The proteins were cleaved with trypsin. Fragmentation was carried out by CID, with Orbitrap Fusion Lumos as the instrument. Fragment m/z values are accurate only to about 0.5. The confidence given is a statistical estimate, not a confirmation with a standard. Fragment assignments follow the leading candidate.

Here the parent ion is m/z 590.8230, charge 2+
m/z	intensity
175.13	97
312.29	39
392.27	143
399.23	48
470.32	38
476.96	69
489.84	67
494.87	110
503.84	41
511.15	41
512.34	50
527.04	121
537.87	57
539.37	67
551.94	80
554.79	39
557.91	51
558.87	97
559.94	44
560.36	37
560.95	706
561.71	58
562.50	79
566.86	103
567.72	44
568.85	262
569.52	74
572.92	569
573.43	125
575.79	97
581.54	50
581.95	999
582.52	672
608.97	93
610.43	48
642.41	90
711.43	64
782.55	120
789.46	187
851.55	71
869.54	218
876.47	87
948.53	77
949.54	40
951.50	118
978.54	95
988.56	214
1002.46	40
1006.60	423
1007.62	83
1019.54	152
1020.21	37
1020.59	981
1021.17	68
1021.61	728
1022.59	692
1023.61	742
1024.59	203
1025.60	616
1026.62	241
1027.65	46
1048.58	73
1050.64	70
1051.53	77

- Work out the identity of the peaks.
  175.13: y1
312.29: y2
399.23: y3
470.32: y4
642.41: y6
789.46: y7
392.27: b1
539.37: b2
610.43: b3
711.43: b4
782.55: b5
869.54: b6
1006.60: b7
851.55: b6-H2O
988.56: b7-H2O
978.54: a7
581.95: prec-H2O++
1007.62: b7 isotope

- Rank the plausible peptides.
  {"[TMTpro]-SFATASHR": 0.99}

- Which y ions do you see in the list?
  y1, y2, y3, y4, y6 and y7.

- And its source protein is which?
  Bcl-2-associated transcription factor 1 (BCLAF1, Q9NYF8), residues 422 to 429.

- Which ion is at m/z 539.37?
  The annotation at m/z 539.37 is b2, which stands for the first 2 residues (SF), charge 1+.

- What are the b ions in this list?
  b1, b2, b3, b4, b5, b6 and b7.